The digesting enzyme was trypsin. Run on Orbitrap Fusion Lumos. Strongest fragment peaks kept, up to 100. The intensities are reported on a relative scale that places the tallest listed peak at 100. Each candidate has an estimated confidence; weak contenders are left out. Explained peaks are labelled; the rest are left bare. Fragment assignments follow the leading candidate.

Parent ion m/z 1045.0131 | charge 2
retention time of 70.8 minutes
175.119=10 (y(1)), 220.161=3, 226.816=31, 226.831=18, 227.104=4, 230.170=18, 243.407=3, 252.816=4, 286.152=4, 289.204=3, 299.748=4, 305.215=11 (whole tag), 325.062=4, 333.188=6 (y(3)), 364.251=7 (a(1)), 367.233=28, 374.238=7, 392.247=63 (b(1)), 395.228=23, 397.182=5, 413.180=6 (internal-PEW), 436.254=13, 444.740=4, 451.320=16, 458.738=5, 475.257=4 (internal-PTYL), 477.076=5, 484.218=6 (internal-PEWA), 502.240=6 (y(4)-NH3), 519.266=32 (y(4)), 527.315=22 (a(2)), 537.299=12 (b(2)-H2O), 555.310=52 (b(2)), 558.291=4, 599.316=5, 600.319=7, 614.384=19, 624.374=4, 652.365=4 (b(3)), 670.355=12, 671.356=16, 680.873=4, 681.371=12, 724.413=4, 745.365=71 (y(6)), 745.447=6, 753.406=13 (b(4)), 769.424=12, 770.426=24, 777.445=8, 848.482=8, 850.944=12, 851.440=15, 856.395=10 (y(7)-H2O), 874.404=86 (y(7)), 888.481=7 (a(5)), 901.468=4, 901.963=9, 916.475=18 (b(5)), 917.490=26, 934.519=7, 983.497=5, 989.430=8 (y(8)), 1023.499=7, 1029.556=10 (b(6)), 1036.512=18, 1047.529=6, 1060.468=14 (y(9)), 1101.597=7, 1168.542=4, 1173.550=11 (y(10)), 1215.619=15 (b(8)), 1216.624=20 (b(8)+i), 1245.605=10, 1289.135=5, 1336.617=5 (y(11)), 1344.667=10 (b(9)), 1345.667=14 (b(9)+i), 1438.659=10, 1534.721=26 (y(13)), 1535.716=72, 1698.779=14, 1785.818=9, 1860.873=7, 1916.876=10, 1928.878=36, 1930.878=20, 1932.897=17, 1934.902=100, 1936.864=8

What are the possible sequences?
(tmtpro)-SYPTYLADEPEWASR - confident, 99%